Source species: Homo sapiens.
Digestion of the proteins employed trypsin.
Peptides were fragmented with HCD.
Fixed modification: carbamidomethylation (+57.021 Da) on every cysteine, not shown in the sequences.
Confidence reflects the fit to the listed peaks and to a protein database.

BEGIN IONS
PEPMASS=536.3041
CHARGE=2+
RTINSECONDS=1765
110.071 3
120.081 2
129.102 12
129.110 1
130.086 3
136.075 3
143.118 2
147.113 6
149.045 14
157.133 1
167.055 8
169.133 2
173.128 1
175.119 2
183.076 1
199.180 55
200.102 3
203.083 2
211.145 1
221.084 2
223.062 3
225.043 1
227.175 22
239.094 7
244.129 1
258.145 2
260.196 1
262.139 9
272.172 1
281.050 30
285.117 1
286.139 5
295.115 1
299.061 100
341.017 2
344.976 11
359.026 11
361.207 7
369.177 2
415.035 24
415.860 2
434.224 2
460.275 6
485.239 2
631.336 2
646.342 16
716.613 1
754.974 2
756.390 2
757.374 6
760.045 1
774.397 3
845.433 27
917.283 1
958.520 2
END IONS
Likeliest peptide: LLAQGEVVDK (firm)
Chemical formula: C47H82N12O16; Theoretical neutral mass: 1070.5972 Da; Precursor mass error: -3.3 ppm; Intensity explained: 41%; Bonds covered: 8 of 9; Protein's organism: Homo sapiens; Precursor neutral mass: 1070.594 Da; Residues the ladder does not order: G5-E6
Ion assignments: y1-H2O = 129.102; y1-NH3 = 130.086; y1 = 147.113; a2 = 199.180; b2 = 227.175; y2-H2O = 244.129; y2 = 262.139; int(GEV) = 286.139; y3 = 361.207; y4 = 460.275; y6 = 646.342; y7-H2O = 756.390; y7-NH3 = 757.374; y7 = 774.397; y8 = 845.433; y9 = 958.520